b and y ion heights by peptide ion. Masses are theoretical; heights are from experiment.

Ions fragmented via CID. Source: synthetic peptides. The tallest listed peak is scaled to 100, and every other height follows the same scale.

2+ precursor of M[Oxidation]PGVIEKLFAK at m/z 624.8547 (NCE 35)
218.15;8 [y2]
245.10;16 [b2]
302.12;9 [b3]
365.22;19 [y3]
368.22;1 [y6^2+]
386.21;1 [b7^2+]
401.19;29 [b4]
424.77;6 [y7^2+]
442.75;1 [b8^2+]
474.30;3 [y8^2+]
478.30;19 [y4]
502.81;100 [y9^2+]
514.27;20 [b5]
516.28;4 [b9^2+]
551.34;13 [y10^2+]
551.80;25 [b10^2+]
606.40;45 [y5]
643.31;10 [b6]
735.44;35 [y6]
771.41;6 [b7]
848.52;94 [y7]
884.49;9 [b8]
947.59;22 [y8]
1004.61;33 [y9]
1031.56;15 [b9]
1101.67;8 [y10]
1102.60;22 [b10]

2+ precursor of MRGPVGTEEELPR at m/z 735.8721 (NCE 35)
272.17;18 [y2]
288.15;21 [b2]
345.17;5 [b3]
350.18;1 [b7^2+]
385.26;55 [y3]
414.71;1 [b8^2+]
437.22;1 [y7^2+]
442.22;1 [b4]
479.23;2 [b9^2+]
514.30;53 [y4]
515.26;9 [y9^2+]
541.29;9 [b5]
543.75;2 [b10^2+]
563.79;17 [y10^2+]
592.30;6 [y11^2+]
598.31;4 [b6]
600.29;2 [b11^2+]
643.34;49 [y5]
648.82;2 [b12^2+]
670.35;7 [y12^2+]
699.36;9 [b7]
772.38;11 [y6]
828.40;41 [b8]
873.43;14 [y7]
930.45;65 [y8]
957.45;60 [b9]
1029.52;8 [y9]
1086.49;100 [b10]
1126.57;22 [y10]
1183.60;96 [y11]
1199.57;54 [b11]
1296.63;9 [b12]
1339.70;1 [y12]

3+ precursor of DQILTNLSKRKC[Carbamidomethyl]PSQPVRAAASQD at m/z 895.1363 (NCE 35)
262.10;1 [y2]
357.18;12 [b3]
409.21;3 [y8^2+]
420.17;1 [y4]
470.26;4 [b4]
507.28;2 [b9^2+]
562.25;2 [y6]
565.28;1 [y11^2+]
571.31;3 [b5]
585.34;3 [b10^2+]
649.38;7 [b11^2+]
693.83;2 [y13^2+]
718.35;9 [y7]
729.40;8 [b12^2+]
757.87;3 [y14^2+]
777.92;1 [b13^2+]
798.44;7 [b7]
817.42;4 [y8]
821.44;6 [b14^2+]
835.92;20 [y15^2+]
885.47;49 [b8]
885.47;49 [b15^2+]
914.47;29 [y9]
934.00;6 [b16^2+]
943.49;28 [y17^2+]
983.53;6 [b17^2+]
1000.03;54 [y18^2+]
1013.56;3 [b9]
1042.53;1 [y10]
1057.05;58 [y19^2+]
1107.57;100 [y20^2+]
1129.56;7 [y11]
1132.62;1 [b20^2+]
1164.12;94 [y21^2+]
1168.14;12 [b21^2+]
1169.66;7 [b10]
1220.66;42 [y22^2+]
1226.61;22 [y12]
1275.68;1 [b23^2+]
1284.69;1 [y23^2+]
1297.76;3 [b11]
1386.64;3 [y13]
1514.74;3 [y14]

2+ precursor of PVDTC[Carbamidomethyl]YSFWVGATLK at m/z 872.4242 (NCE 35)
260.20;2 [y2]
312.16;24 [b3]
361.24;9 [y3]
413.20;15 [b4]
432.28;9 [y4]
461.26;2 [y8^2+]
489.30;63 [y5]
573.23;16 [b5]
586.31;1 [y10^2+]
588.37;38 [y6]
666.33;3 [y11^2+]
716.85;6 [y12^2+]
736.30;28 [b6]
774.36;66 [y13^2+]
774.45;66 [y7]
823.33;19 [b7]
921.52;44 [y8]
970.40;17 [b8]
1008.55;100 [y9]
1156.48;21 [b9]
1171.61;91 [y10]
1255.55;29 [b10]
1312.57;6 [b11]
1331.65;44 [y11]
1383.60;14 [b12]
1432.69;34 [y12]
1484.65;4 [b13]
1547.72;78 [y13]
1597.74;5 [b14]
1646.79;4 [y14]